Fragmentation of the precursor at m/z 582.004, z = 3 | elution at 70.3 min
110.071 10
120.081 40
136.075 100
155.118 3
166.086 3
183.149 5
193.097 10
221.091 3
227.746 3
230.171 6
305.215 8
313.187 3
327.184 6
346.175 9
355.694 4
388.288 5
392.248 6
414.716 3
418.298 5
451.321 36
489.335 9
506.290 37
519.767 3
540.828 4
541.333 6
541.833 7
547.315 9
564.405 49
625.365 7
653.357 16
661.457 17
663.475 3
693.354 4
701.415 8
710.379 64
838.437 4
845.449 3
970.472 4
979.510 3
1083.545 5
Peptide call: [+304.2071]-SNFGYN[-17.0265]IPLK[+304.2071] (prob. 0.75)
Labelled peaks: 120.081 [Imm-F]; 136.075 [Imm-Y]; 193.097 [int(GY-CO)]; 221.091 [int(GY)]; 305.215 [whole tag]; 392.248 [b1]; 451.321 [y1]; 506.290 [b2]; 564.405 [y2]; 625.365 [a3]; 653.357 [b3]; 661.457 [y3]; 693.354 [b4-NH3]; 710.379 [b4]; 1083.545 [b7]

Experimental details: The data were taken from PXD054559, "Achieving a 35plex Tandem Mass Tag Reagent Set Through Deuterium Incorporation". Origin (species): Homo sapiens. The sample: material: cells. Digestion: trypsin. Fragmentation by HCD.